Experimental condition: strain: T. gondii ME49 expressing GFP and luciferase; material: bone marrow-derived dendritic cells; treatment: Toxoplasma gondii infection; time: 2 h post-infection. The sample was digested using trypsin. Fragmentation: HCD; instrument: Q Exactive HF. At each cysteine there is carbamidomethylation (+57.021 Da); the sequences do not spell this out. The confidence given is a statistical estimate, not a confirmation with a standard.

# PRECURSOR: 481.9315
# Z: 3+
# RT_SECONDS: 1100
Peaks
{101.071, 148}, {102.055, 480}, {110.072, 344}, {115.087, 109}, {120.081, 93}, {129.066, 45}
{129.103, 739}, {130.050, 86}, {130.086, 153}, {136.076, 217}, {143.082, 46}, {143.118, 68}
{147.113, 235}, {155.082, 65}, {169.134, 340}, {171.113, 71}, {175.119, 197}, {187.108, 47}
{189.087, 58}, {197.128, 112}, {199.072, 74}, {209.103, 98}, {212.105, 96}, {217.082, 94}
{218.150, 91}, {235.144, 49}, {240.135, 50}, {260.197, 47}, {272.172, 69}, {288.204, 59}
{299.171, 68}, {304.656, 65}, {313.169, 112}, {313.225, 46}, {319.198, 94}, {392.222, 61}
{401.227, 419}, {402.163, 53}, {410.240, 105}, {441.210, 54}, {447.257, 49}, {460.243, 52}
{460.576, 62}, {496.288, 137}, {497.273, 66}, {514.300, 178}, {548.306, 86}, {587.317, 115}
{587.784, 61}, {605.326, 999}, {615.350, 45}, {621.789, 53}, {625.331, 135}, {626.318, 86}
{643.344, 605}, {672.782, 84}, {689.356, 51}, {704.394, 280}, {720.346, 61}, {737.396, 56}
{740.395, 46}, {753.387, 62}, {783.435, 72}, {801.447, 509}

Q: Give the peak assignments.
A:
147.11  y1
218.15  y2
319.20  y3
447.26  y4
548.31  y5
605.33  y6
704.39  y7
801.45  y8
401.23  y8++
313.23  b3
514.30  b5
643.34  b6
740.40  b7
129.10  y1-H2O
130.09  y1-NH3
587.32  y6-H2O
783.44  y8-H2O
392.22  y8-H2O++
410.24  b4-NH3
496.29  b5-H2O
497.27  b5-NH3
625.33  b6-H2O
626.32  b6-NH3
313.17  b6-H2O++
615.35  a6
169.13  PV-CO internal
189.09  SE-CO internal
197.13  PV internal
199.07  SE-H2O internal
217.08  SE internal
299.17  LAN internal
402.16  ANSE internal
101.07  imm Q
102.06  imm E

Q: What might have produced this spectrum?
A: KLANSEPVGTQTAK
How sure: very high, 99%
Lower-ranked matches: none